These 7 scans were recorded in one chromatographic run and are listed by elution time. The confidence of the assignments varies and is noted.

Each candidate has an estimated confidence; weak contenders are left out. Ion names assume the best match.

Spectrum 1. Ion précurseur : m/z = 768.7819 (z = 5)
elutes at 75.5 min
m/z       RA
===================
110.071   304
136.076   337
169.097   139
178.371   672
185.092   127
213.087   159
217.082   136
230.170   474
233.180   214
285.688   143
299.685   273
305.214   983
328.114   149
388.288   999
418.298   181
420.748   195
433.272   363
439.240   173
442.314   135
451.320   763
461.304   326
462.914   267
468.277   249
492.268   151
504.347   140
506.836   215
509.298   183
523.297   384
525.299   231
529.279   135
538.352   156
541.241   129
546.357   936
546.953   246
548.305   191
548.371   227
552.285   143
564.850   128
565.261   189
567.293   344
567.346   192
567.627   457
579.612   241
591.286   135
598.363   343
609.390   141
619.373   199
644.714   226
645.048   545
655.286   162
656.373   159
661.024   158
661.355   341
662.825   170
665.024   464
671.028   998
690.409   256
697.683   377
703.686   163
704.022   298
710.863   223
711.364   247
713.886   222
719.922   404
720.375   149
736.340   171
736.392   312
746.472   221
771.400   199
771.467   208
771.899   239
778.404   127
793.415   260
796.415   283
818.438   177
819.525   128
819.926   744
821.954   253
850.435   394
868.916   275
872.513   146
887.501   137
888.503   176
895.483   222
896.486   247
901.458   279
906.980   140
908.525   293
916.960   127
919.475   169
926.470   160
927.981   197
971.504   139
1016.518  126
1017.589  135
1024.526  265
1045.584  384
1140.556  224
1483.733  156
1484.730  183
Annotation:
451.32 y1+
442.31 y2++
506.84 y3++
868.92 y9++
579.61 y9+++
433.27 b2+
546.36 b3+
771.47 b5+
908.53 b6+
1045.58 b7+
523.30 b7++
462.91 b10+++
793.42 b12++
529.28 b12+++
850.44 b13++
567.29 b13+++
906.98 b14++
656.37 y6-H3PO4++
713.89 y7-H3PO4++
771.40 y8-H3PO4++
819.93 y9-H3PO4++
901.46 y10-H3PO4++
720.38 b11-H2O++
1017.59 a7+
328.11 int. PDD
541.24 int. PPM[Oxidation]AQ
655.29 int. PPM[Oxidation]AQN
110.07 imm. H
136.08 imm. Y
305.21 intact tag
567.63 b13+++ isotope
771.90 y8-H3PO4++ isotope
Candidate sequences:
1. [TMTpro]-AGIPQHHPPM[Oxidation]AQNLQYPDDS[Phospho]DDEK[TMTpro]K[TMTpro], probability 0.99
Chemical formula: C145[13C]21H259N38[15N]6O55PS | Calculated mass: 3838.8807 Da | Matched intensity: 38% | Cleavages seen: 13 of 24 | From protein: Nectin-1 (Nectin1, Q9JKF6) | Location: 402-426

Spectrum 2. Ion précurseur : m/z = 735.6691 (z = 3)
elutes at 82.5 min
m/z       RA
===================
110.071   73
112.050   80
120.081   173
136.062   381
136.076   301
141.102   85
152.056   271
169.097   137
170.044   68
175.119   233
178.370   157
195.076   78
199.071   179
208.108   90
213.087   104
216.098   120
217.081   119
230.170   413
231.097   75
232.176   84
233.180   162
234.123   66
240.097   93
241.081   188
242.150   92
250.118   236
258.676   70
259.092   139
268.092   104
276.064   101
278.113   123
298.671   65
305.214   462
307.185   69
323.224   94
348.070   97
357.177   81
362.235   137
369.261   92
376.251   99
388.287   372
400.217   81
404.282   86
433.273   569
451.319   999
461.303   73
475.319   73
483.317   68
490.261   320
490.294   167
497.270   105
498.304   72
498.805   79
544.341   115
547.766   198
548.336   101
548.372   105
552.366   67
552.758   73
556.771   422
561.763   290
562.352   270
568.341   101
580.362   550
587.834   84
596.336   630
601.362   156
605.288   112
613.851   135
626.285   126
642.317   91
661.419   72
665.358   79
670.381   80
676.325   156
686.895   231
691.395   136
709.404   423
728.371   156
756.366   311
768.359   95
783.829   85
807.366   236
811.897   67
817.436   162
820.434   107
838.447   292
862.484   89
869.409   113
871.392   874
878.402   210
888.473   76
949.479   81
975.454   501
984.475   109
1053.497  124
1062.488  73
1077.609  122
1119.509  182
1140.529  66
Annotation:
451.32 y1+
580.36 y2+
709.40 y3+
838.45 y4+
362.24 b1+
433.27 b2+
596.34 b3+
756.37 b4+
871.39 b5+
984.48 b6+
562.35 y2-H2O+
691.40 y3-H2O+
820.43 y4-H2O+
949.48 y5-H2O+
676.33 y9-H3PO4++
1053.50 b7-H3PO4+
1140.53 b8-H3PO4+
568.34 a3+
728.37 a4+
136.08 imm. Y
305.21 intact tag
Candidate sequences:
1. [TMTpro]-GAYC[Carbamidomethyl]DLS[Phospho]SEEEEK[TMTpro], probability 0.75
2. [TMTpro]-GAYC[Carbamidomethyl]DLSS[Phospho]EEEEK[TMTpro], probability 0.20
The peaks do not settle the modification site.
From protein: RING finger protein 113A (Rnf113a2, Q9D7A3) | Location: 78-90

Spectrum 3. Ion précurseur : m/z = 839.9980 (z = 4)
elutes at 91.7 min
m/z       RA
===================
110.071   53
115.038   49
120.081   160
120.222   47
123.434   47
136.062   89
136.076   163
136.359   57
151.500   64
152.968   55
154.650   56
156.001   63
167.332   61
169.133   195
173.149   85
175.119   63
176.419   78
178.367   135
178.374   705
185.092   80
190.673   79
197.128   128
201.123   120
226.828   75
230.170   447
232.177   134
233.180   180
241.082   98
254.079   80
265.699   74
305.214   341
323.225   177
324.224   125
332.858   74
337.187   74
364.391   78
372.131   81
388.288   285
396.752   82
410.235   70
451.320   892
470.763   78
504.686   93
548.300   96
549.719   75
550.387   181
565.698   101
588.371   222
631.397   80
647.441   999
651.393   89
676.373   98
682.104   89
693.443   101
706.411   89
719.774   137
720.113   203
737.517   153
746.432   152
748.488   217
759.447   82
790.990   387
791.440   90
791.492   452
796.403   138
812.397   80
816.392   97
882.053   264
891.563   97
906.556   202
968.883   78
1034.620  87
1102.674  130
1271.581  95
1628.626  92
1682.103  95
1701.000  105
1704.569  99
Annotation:
451.32 y1+
550.39 y2+
647.44 y3+
324.22 y3++
748.49 y4+
906.56 y6+
1102.67 y8+
737.52 b1+
631.40 b7++
882.05 b9-H3PO4++
305.21 intact tag
Candidate sequences:
1. [TMTpro]-K[TMTpro]SPSGPVK[TMTpro]S[Phospho]PPLSPVGTTPVK[TMTpro], probability 0.70
2. [TMTpro]-K[TMTpro]S[Phospho]PSGPVK[TMTpro]SPPLSPVGTTPVK[TMTpro], probability 0.10
3. [TMTpro]-K[TMTpro]SPS[Phospho]GPVK[TMTpro]SPPLSPVGTTPVK[TMTpro], probability 0.05
4. [TMTpro]-K[TMTpro]SPSGPVK[TMTpro]SPPLS[Phospho]PVGTTPVK[TMTpro], probability 0.05
The peaks do not settle the modification site.
From protein: Ashwin (Q922M7) | Location: 181-201

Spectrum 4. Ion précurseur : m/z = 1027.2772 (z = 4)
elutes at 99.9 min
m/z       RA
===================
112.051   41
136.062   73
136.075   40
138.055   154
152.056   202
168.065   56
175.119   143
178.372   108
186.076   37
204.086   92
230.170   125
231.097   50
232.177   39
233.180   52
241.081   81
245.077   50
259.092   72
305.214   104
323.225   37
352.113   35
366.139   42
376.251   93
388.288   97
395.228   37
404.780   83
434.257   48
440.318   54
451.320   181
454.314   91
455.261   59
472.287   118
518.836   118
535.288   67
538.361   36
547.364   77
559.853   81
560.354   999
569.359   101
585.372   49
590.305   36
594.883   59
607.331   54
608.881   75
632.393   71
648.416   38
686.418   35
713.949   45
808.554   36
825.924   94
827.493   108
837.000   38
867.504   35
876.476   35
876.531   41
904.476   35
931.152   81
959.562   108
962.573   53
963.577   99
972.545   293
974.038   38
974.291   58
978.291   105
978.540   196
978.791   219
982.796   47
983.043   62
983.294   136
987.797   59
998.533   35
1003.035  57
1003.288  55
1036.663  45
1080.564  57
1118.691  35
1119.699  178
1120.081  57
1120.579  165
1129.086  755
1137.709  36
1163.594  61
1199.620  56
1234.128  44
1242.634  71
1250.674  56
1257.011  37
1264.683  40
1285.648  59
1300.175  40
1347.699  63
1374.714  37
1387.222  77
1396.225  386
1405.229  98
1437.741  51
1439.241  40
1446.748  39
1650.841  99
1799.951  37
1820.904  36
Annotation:
175.12 y1+
472.29 y4+
585.37 y5+
686.42 y6+
972.55 y9+
1650.84 y17+
825.92 y17++
1080.56 y21++
1129.09 y22++
376.25 b1+
808.55 b2+
404.78 b2++
454.31 b3++
1036.66 b4+
518.84 b4++
455.26 y4-NH3+
867.50 y8-H2O+
434.26 y8-H2O++
535.29 y10-H2O++
1285.65 y13-NH3+
1120.08 y22-H2O++
1120.58 y22-NH3++
1163.59 y23-H3PO4++
1242.63 y25-H3PO4++
1347.70 y27-H3PO4++
1396.23 y28-H3PO4++
1119.70 b5-H3PO4+
560.35 b5-H3PO4++
608.88 b6-H3PO4++
713.95 b8-H3PO4++
876.48 b11-H3PO4++
395.23 int. PPLS
607.33 int. PPQQR
305.21 intact tag
Candidate sequences:
1. [TMTpro]-AK[TMTpro]VET[Phospho]PPLSAS[Phospho]PPQQRPPGPGTGDSAQTLPSLR, probability 0.95
Chemical formula: C160[13C]14H289N45[15N]4O60P2 | Calculated mass: 4105.0896 Da | Matched intensity: 51% | Cleavages seen: 12 of 32 | From protein: TSC22 domain family protein 4 (Tsc22d4, Q9EQN3) | Location: 179-211

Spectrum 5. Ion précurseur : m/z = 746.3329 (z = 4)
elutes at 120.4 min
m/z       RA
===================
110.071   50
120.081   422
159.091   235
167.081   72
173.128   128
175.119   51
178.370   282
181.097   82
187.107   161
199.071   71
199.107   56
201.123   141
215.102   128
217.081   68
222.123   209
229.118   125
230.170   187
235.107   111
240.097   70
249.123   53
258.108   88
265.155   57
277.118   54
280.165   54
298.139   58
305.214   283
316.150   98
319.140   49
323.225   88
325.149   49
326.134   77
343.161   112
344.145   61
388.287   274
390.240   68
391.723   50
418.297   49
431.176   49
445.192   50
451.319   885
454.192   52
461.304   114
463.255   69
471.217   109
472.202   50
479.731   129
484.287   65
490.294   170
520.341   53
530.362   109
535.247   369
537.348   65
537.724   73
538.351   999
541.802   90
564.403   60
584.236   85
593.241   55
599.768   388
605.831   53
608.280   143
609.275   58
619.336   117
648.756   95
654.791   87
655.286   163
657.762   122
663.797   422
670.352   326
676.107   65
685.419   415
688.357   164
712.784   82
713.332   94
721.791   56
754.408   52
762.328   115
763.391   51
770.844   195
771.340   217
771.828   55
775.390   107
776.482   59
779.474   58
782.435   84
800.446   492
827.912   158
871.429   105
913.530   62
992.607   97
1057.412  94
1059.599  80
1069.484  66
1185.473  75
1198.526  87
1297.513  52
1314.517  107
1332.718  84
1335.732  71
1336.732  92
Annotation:
451.32 y1+
538.35 y2+
685.42 y3+
800.45 y4+
913.53 y5+
490.29 b2+
619.34 b3+
520.34 y2-H2O+
782.44 y4-H2O+
391.72 y4-H2O++
605.83 y8-H2O++
688.36 b4-H3PO4+
775.39 b5-H3PO4+
1057.41 b7-H3PO4+
1185.47 b8-H3PO4+
1314.52 b9-H3PO4+
298.14 int. VES-H2O
316.15 int. VES
326.13 int. DVE-H2O
343.16 int. QVD
344.15 int. DVE
431.18 int. DVES
445.19 int. ESID
472.20 int. EQVD
120.08 imm. F
305.21 intact tag
Candidate sequences:
1. [TMTpro]-GQES[Phospho]SS[Phospho]DQEQVDVESIDFSK[TMTpro], probability 0.70
2. [TMTpro]-GQESS[Phospho]S[Phospho]DQEQVDVESIDFSK[TMTpro], probability 0.20
3. [TMTpro]-GQES[Phospho]S[Phospho]SDQEQVDVESIDFSK[TMTpro], probability 0.05
The peaks do not settle the modification site.
From protein: Chromosome alignment-maintaining phosphoprotein 1 (Champ1, Q8K327) | Location: 638-657

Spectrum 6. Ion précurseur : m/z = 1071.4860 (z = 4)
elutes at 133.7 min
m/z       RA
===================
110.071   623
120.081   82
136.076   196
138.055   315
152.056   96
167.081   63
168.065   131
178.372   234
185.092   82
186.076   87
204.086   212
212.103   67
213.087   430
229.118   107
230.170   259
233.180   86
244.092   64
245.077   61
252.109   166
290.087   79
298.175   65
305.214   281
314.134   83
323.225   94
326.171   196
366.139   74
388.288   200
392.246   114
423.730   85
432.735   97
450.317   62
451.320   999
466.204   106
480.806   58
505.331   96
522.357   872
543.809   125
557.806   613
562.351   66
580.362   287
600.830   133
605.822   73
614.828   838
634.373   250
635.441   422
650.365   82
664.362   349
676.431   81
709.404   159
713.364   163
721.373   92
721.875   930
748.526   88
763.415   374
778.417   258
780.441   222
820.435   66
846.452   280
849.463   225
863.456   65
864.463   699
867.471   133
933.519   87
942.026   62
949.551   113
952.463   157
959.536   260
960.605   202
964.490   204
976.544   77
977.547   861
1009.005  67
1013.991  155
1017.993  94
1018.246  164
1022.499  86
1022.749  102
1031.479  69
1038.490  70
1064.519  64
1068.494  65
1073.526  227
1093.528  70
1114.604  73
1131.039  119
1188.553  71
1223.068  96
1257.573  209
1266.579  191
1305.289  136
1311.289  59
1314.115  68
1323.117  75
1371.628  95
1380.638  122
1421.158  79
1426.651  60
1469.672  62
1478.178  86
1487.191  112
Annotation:
451.32 y1+
580.36 y2+
709.40 y3+
780.44 y4+
392.25 b1+
505.33 b2+
634.37 b3+
763.42 b4+
864.46 b5+
977.55 b6+
1114.60 b7+
557.81 b7++
614.83 b8++
664.36 b9++
721.88 b10++
778.42 b11++
1031.48 b24+++
562.35 y2-H2O+
849.46 y5-H3PO4+
964.49 y6-H3PO4+
1093.53 y7-H3PO4+
952.46 y14-H3PO4++
1009.01 y15-H3PO4++
1073.53 y16-H3PO4++
1131.04 y17-H3PO4++
1188.55 y18-H3PO4++
846.45 b5-H2O+
959.54 b6-H2O+
605.82 b8-H2O++
713.36 b10-NH3++
949.55 a6+
229.12 int. DL
245.08 int. DE
252.11 int. HN
466.20 int. HNVD
110.07 imm. H
305.21 intact tag
Candidate sequences:
1. [TMTpro]-SLEETLHNVDLSS[Phospho]DDELPRDEEALEDS[Phospho]AEEK[TMTpro], probability 0.70
2. [TMTpro]-SLEETLHNVDLS[Phospho]SDDELPRDEEALEDS[Phospho]AEEK[TMTpro], probability 0.25
The peaks do not settle the modification site.
From protein: Caveolae-associated protein 2 (Cavin2, Q63918) | Location: 192-222

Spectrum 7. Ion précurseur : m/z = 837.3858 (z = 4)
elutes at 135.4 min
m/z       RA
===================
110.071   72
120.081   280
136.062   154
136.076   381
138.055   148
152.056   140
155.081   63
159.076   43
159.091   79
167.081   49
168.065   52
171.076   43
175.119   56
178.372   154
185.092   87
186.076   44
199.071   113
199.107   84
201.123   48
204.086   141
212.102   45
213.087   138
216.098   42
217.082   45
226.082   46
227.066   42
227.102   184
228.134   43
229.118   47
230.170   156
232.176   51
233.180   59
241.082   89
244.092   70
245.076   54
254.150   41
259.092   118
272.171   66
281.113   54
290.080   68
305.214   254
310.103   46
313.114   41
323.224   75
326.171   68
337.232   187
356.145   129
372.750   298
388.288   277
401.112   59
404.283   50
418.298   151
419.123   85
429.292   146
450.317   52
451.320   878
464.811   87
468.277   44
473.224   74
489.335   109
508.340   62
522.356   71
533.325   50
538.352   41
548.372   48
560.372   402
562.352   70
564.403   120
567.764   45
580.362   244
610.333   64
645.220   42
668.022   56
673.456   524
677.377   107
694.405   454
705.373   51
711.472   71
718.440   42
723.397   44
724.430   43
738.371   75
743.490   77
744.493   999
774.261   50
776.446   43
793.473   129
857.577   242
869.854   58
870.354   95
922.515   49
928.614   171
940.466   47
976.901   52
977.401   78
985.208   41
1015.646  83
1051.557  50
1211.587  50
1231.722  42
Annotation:
451.32 y1+
580.36 y2+
694.41 y3+
793.47 y4+
922.52 y5+
1051.56 y6+
1211.59 y7+
418.30 b1+
489.34 b2+
560.37 b3+
673.46 b4+
744.49 b5+
857.58 b6+
928.61 b7+
1015.65 b8+
1231.72 b10+
562.35 y2-H2O+
677.38 y3-NH3+
776.45 y4-NH3+
159.08 int. AS
199.07 int. SE-H2O
199.11 int. PE-CO
201.12 int. EV-CO
216.10 int. EN-CO
217.08 int. SE
226.08 int. EN-H2O
227.10 int. PE
229.12 int. EV
241.08 int. EE-H2O
244.09 int. EN
259.09 int. EE
290.08 int. EC[Carbamidomethyl]
356.15 int. PEE
401.11 int. EEC[Carbamidomethyl]-H2O
419.12 int. EEC[Carbamidomethyl]
645.22 int. PEEC[Carbamidomethyl]E
774.26 int. PEEC[Carbamidomethyl]EE
305.21 intact tag
Candidate sequences:
1. [TMTpro]-LAALALASSENSS[Phospho]T[Phospho]PEEC[Carbamidomethyl]EEVNEK[TMTpro], probability 0.35
2. [TMTpro]-LAALALASSENS[Phospho]ST[Phospho]PEEC[Carbamidomethyl]EEVNEK[TMTpro], probability 0.30
3. [TMTpro]-LAALALASSENS[Phospho]S[Phospho]TPEEC[Carbamidomethyl]EEVNEK[TMTpro], probability 0.15
4. [TMTpro]-LAALALASS[Phospho]ENSST[Phospho]PEEC[Carbamidomethyl]EEVNEK[TMTpro], probability 0.05
The peaks do not settle the modification site.
From protein: Nucleolar protein 56 (Nop56, Q9D6Z1) | Location: 454-477

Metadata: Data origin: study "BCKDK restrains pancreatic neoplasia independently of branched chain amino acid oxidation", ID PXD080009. The material is from Mus musculus. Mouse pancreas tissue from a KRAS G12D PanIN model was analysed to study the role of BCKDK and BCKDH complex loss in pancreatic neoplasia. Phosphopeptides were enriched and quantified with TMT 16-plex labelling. Pancreas ground under liquid nitrogen, lysed with SDC, S-trap tryptic digestion, TMTpro 16-plex labelling, Fe-NTA phosphopeptide enrichment, nanoLC Orbitrap Fusion Lumos with FAIMS, DDA hrMS2. Conditions of this sample: material: pancreas tissue; extract: phosphopeptide enrichment (Fe-NTA). The protein sample was treated with trypsin for digestion. Spectra were recorded on Orbitrap Fusion Lumos using HCD fragmentation.